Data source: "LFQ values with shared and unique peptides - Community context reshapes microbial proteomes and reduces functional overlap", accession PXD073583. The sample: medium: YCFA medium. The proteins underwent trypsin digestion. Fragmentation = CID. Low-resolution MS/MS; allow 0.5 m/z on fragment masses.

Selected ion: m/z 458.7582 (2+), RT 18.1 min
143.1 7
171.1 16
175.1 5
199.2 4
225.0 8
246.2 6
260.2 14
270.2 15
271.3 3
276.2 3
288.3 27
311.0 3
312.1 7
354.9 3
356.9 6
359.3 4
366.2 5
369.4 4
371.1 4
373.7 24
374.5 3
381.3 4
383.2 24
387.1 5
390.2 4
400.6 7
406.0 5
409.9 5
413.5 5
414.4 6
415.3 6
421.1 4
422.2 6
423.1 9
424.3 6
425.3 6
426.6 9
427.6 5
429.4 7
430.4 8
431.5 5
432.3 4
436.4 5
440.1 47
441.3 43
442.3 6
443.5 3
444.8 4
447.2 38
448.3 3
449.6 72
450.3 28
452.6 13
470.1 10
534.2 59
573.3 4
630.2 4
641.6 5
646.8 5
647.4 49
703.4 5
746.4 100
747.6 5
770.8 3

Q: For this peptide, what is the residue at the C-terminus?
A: K, that is, lysine.

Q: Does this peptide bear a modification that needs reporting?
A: No.

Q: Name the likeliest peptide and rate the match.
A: AVVISGNEK
Match probability: 99%

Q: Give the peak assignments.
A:
ion	m/z
a2	143.1
b2	171.1
b3	270.2
y2	276.2
y7²⁺	373.7
b4	383.2
y3	390.2
y4	447.2
y4 isotope	448.3
precursor-H2O²⁺	449.6
y5	534.2
y6	647.4
y7	746.4
y7 isotope	747.6

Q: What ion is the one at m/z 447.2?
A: The peak at m/z 447.2 comes from y4, that is, the last 4 residues (GNEK), charge 1+.

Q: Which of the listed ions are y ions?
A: y2, y3, y4, y5, y6 and y7.